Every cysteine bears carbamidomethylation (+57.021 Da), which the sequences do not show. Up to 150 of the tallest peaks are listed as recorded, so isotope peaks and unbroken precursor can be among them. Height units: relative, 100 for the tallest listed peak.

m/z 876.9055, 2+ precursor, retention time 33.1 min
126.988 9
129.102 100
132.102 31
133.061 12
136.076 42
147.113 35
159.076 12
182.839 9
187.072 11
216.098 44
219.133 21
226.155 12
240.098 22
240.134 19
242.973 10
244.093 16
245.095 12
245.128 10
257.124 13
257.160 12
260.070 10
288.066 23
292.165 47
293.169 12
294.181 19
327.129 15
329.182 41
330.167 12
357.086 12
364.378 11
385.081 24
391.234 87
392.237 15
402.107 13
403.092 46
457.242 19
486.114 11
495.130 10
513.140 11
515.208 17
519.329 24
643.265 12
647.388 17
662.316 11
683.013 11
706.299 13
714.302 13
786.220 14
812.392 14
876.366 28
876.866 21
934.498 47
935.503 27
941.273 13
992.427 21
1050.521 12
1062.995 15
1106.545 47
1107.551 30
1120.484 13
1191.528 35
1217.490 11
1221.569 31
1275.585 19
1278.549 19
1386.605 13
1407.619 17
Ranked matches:
#1 GEYKPSGSADQASQQSL | 99%
Modified residues: none; Theoretical neutral mass: 1751.7962 Da; Organism: Sparus aurata; Measured neutral mass: 1751.796 Da; Specificity: one end was not made by the enzyme; Residues the ladder does not order: G1-E2, Y3-K4, P5-S6, G7-D10
Explained peaks: {"132.10": "y1", "136.08": "Y immonium", "159.08": "a2", "187.07": "b2", "216.10": "internal GSA", "219.13": "y2", "329.18": "y3-H2O", "330.17": "y3-NH3", "457.24": "y4-H2O", "515.21": "internal PSGSAD", "662.32": "b6", "992.43": "b10", "1120.48": "b11", "1191.53": "b12", "1275.59": "y13", "1278.55": "b13"}

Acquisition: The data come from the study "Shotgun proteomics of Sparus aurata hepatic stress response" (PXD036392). The sample under study is from Sparus aurata. Sample conditions: material: liver; trial: net handling; time: 45 days. The protease used was trypsin. What were the spectra measured on? Q Exactive.